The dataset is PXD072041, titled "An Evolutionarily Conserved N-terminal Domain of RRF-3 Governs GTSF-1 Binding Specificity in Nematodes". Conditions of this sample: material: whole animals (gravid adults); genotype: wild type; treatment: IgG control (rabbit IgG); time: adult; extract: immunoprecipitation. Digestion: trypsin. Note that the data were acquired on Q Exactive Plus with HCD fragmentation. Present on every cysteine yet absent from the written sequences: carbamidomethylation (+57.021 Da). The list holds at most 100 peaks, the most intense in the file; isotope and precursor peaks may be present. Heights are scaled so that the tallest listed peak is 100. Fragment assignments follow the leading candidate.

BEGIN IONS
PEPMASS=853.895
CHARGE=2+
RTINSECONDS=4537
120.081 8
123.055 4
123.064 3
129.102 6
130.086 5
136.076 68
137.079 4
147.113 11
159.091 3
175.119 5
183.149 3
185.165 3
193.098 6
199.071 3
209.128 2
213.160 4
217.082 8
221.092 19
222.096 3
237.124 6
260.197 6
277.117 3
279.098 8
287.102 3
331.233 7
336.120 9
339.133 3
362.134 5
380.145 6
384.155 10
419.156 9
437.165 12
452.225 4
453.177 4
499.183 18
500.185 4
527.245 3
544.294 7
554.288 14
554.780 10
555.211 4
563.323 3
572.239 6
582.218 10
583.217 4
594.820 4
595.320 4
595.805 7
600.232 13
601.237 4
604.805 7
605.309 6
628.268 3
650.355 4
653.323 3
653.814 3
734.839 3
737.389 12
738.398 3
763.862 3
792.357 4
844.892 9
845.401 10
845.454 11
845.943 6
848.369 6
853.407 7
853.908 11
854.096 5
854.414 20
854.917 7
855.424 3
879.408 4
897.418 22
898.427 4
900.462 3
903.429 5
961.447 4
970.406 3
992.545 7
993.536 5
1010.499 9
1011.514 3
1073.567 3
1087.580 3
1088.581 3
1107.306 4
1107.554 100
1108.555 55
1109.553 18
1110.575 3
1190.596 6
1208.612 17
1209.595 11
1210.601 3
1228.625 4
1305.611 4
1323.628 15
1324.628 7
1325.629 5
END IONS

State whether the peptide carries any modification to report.
No, none to report.

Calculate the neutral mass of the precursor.
M = (m/z − 1.00728) × 2 = 1705.775 Da.

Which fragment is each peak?
129.10 y1-H2O, 130.09 y1-NH3, 136.08 Y immonium, 137.08 Y immonium M+1, 147.11 y1, 193.10 a2, 199.07 internal-DT-H2O, 217.08 internal-DT, 221.09 b2, 222.10 b2 M+1, 260.20 y2, 279.10 internal-YD, 331.23 y3, 336.12 internal-GYD, 362.13 internal-YDT-H2O, 380.15 internal-YDT, 384.16 b3, 437.17 internal-GYDT, 499.18 b4, 500.19 b4 M+1, 554.29 y10 2+, 563.32 y5, 572.24 a5, 582.22 b5-H2O, 583.22 b5-H2O M+1, 595.81 y11-H2O 2+, 600.23 b5, 601.24 b5 M+1, 604.81 y11 2+, 605.31 y11 2+ M+1, 650.36 y6, 653.81 y12-NH3 2+, 734.84 y13-H2O 2+, 737.39 y7, 738.40 y7 M+1, 792.36 b7-H2O, 844.89 p-H2O 2+, 845.40 p-H2O 2+ M+1, 879.41 y8-H2O, 897.42 y8, 898.43 y8 M+1, 970.41 b8, 1010.50 y9, 1107.55 y10, 1108.56 y10 M+1, 1109.55 y10 M+2, 1190.60 y11-H2O, 1208.61 y11, 1305.61 y12-H2O, 1323.63 y12, 1324.63 y12 M+1, 1325.63 y12 M+2

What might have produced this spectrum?
YGYDTPICSSTMAIK
Probability: 99%
Other candidates: none found

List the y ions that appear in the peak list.
y1, y2, y3, y5, y6, y7, y8, y9, y10, y11 and y12.

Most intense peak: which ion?
The ion observed at m/z 1107.554 is y10. It represents the last 10 residues (PICSSTMAIK), charge 1+.

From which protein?
Vha-19 (WBGene00114854, A0A2A6CIZ8, Pristionchus pacificus), residues 227 to 241.